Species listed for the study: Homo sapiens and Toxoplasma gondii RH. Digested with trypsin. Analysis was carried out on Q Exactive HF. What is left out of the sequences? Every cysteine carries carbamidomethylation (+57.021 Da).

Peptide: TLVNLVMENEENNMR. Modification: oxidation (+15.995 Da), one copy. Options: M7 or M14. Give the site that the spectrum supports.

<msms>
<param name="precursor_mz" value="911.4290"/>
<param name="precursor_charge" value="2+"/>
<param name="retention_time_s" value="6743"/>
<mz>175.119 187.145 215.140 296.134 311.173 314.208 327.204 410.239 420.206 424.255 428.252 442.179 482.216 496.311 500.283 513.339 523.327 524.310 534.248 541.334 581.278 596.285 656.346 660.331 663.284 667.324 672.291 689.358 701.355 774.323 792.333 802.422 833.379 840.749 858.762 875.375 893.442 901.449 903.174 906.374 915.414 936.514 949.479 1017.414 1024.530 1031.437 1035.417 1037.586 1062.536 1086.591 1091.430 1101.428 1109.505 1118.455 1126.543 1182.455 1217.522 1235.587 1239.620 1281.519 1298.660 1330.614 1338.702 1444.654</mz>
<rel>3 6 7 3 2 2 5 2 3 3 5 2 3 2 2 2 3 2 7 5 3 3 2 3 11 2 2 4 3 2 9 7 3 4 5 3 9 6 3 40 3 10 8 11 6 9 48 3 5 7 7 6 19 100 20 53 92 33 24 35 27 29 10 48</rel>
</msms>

It is M7, and not M14, that fits y5 at 663.284, y7 at 906.374 and y8 at 1035.417. The site is M7, that is, TLVNLVM(+15.99)ENEENNMR.

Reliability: 99%
Identified fragments: y1 175.119; a2 187.145; b2 215.140; b3 314.208; LVN internal 327.204; b4-H2O 410.239; y3 420.206; b4 428.252; a5 513.339; b5-H2O 523.327; b5-NH3 524.310; y4 534.248; b5 541.334; y5 663.284; y6-H2O 774.323; y6 792.333; y7 906.374; y8-H2O 1017.414; y8 1035.417; y9-CH4SO 1118.455; y9 1182.455; y10-CH4SO 1217.522; y10 1281.519; y11-CH4SO 1330.614; y12-CH4SO 1444.654